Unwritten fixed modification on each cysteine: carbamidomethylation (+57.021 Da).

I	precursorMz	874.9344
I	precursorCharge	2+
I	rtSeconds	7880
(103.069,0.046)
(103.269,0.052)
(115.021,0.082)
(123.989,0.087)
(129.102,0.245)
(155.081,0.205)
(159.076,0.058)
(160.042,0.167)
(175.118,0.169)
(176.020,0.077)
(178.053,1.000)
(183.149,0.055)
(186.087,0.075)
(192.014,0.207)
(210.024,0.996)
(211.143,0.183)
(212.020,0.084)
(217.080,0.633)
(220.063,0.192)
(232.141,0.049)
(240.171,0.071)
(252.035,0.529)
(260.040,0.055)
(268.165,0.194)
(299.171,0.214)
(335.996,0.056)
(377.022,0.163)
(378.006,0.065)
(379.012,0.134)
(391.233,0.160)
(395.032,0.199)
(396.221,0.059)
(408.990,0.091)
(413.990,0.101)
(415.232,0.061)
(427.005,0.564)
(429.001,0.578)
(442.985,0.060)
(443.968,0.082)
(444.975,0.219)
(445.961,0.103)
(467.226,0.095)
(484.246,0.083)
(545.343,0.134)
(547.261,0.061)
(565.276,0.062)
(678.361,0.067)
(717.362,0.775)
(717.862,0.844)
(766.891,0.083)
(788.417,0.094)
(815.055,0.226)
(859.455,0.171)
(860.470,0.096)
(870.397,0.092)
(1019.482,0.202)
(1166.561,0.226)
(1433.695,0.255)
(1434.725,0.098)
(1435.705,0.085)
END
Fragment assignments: 175.118 y1 +R, 545.343 y4 +LKE, 788.417 y7 +GAD, 859.455 y8 +A, 1019.482 y9 +C, 1166.561 y10 +F, 1433.695 y13 +PGI, 717.362 y13²⁺, 766.891 y14²⁺ +V, 217.080 b2 +SE, 415.232 y3-NH3, 268.165 int PGI, 717.862 y13²⁺ iso1
Suggested sequence: SEVPGIFCAGADLKER
Probability correct: 0.99
Competing matches: none close
Share of listed intensity explained: 32%
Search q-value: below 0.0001

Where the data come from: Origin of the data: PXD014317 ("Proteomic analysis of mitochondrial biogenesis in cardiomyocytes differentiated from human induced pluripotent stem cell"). The study covers Homo sapiens and Mus musculus. Sample details: material: heart; time: adult (90 days); extract: mitochondria-enriched protein extract. Enzyme used for proteolysis: trypsin. Instrument used: Q Exactive.